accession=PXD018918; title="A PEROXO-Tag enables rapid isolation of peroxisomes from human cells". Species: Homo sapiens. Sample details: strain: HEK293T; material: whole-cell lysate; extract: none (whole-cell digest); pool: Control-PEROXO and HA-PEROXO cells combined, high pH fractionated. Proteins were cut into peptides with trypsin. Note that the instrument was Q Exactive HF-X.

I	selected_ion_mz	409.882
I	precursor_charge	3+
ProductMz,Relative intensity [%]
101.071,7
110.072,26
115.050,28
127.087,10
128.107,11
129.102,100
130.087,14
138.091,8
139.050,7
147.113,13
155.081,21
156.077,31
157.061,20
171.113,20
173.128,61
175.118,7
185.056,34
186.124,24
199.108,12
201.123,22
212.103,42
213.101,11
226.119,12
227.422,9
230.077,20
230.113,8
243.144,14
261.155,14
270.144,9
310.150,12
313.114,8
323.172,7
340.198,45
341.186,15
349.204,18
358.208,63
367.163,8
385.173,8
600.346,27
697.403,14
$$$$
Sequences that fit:
- NGVLPQATGDQK: probable
Formula: C51H86N16O19
Theoretical neutral mass: 1226.6255 Da
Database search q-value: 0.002
Measured neutral mass: 1226.624 Da
Stretches of unproven order: N1-Q6, A7-D10
Ions assigned: 101.071 -> immonium Q | 129.102 -> y1-H2O | 130.087 -> y1-NH3 | 138.091 -> y2++ | 147.113 -> y1 | 243.144 -> a3 | 310.150 -> y6++